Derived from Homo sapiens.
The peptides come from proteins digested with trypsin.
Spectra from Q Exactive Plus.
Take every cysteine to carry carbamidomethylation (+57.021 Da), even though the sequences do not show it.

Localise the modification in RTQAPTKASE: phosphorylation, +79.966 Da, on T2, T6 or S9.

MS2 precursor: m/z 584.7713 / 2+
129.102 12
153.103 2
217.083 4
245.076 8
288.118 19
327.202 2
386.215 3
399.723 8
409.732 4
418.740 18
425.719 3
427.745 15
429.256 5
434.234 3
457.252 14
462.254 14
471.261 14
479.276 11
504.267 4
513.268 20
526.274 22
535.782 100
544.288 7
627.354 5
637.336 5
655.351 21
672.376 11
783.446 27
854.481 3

Judged by b8²⁺ at 427.745, b6 at 655.351 and b7 at 783.446, the fit is to S9 and not to T6. The evidence from b8²⁺ at 427.745, b6 at 655.351 and b7 at 783.446 fits S9 and not T2. Assigned site S9: RTQAPTKAS(ph)E.

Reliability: 99%
Annotated peaks: 386.215: b3 +RTQ, 457.252: b4 +A, 655.351: b6 +PT, 783.446: b7 +K, 854.481: b8 +A, 427.745: b8²⁺, 217.083: y2-H3PO4, 288.118: y3-H3PO4, 637.336: b6-H2O, 418.740: b8-H2O²⁺, 462.254: b9-H3PO4²⁺, 429.256: a4, 627.354: a6, 535.782: precursor-H3PO4²⁺, 327.202: int. PTK